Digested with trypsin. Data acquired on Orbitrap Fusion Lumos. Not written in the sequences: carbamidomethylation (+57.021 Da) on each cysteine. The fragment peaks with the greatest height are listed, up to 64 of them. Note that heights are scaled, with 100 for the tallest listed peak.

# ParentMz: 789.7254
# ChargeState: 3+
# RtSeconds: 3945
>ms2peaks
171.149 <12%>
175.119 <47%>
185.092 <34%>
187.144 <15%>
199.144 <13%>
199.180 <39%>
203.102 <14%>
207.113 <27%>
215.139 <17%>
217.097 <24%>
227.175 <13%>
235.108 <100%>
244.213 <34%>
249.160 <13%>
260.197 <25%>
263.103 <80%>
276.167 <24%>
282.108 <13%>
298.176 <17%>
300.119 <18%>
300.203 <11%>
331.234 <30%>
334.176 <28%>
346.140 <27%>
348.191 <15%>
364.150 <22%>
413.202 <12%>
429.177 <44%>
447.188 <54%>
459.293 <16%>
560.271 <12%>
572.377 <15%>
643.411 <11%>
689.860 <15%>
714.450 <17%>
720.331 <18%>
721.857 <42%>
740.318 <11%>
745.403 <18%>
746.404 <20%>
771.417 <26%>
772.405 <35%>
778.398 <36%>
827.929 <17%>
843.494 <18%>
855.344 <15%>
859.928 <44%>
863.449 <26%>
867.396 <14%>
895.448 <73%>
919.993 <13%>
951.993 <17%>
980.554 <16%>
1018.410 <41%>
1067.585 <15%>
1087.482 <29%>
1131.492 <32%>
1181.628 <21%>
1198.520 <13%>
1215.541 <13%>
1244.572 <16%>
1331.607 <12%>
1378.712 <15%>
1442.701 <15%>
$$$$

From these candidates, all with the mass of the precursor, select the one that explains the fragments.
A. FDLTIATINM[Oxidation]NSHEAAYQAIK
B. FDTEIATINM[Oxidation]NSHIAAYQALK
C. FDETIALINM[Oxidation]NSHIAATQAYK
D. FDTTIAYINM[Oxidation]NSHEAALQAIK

The peptide is FDTTIAYINM[Oxidation]NSHEAALQAIK (D). Matched b and y ion counts: 4 for A, 5 for B, 1 for C and 18 for D.

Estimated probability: 0.99
Peak labels:
y2	260.20
y3	331.23
y4	459.29
y5	572.38
y6	643.41
y7	714.45
y8	843.49
y9	980.55
y10	1067.59
y11	1181.63
y13	1442.70
y13^2	721.86
y14^2	778.40
y15^2	859.93
y16^2	895.45
y17^2	951.99
b2	263.10
b3	364.15
y13-CH4SO	1378.71
y13-CH4SO^2	689.86
y14-CH4SO^2	746.40
y15-CH4SO^2	827.93
y16-CH4SO^2	863.45
y17-CH4SO^2	919.99
b3-H2O	346.14
b4-H2O	447.19
b5-H2O	560.27
a2	235.11
int(TT-H2O)	185.09
int(TI-CO)	187.14
int(TT)	203.10
int(TI)	215.14
int(IAY)	348.19